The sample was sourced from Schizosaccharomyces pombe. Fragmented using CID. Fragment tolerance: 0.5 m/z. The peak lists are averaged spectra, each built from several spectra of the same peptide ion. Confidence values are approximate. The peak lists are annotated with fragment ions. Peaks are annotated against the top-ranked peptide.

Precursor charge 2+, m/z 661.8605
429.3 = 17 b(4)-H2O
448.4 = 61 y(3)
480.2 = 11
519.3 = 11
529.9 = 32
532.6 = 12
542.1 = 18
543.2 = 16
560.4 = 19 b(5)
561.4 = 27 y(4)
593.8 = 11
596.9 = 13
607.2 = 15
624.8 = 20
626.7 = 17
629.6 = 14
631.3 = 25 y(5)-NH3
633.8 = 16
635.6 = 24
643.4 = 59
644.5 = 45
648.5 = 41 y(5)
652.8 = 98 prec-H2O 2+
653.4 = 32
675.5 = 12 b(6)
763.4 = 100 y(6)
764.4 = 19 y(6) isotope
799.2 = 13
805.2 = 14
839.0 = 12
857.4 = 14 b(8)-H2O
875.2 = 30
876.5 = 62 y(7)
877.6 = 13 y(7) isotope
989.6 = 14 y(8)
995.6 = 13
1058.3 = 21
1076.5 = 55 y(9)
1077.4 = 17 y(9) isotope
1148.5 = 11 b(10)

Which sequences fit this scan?
VFSLLDSLC[Carbamidomethyl]LR
Est. probability: 0.99